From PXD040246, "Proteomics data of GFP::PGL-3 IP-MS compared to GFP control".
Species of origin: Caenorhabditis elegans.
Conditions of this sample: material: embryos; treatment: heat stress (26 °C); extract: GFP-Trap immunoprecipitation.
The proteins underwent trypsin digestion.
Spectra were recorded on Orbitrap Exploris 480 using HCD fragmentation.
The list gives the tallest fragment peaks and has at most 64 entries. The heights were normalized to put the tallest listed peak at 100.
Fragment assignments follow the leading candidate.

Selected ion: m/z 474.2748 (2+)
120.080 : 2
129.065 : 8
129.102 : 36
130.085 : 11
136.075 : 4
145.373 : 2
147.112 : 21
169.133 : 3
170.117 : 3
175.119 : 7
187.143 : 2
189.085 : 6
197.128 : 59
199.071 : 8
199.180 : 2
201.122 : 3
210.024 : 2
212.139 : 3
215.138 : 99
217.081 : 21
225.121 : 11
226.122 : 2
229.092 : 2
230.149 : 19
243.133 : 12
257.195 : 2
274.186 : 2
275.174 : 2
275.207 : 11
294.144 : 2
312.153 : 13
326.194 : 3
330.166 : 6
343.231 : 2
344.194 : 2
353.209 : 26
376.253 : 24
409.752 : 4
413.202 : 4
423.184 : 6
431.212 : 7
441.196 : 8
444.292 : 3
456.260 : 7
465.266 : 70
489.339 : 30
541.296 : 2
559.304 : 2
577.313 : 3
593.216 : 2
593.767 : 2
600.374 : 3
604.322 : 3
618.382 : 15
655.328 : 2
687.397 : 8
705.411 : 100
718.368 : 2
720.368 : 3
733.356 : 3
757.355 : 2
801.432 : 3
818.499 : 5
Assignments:
  147.112 y1 +K
  275.207 y2 +K
  376.253 y3 +T
  489.339 y4 +L
  618.382 y5 +E
  705.411 y6 +S
  353.209 y6²⁺
  818.499 y7 +I
  409.752 y7²⁺
  243.133 b2 +EI
  330.166 b3 +S
  801.432 b7
  129.102 y1-H2O
  130.085 y1-NH3
  257.195 y2-H2O
  600.374 y5-H2O
  687.397 y6-H2O
  225.121 b2-H2O
  312.153 b3-H2O
  441.196 b4-H2O
  655.328 b6-H2O
  215.138 a2
  465.266 prec-H2O²⁺
  189.085 internal-SE-CO
  199.071 internal-SE-H2O
  201.122 internal-IS
  212.139 internal-TK-H2O
  217.081 internal-SE
  230.149 internal-TK
  343.231 internal-LTK
  431.212 internal-SELT
Putative IDs:
1. EISELTKK	very high
PTMs: none
Molecular formula: C41H74N10O15
Explained intensity: 79%
Neutral mass: 946.535 Da
Order not shown by the fragments: none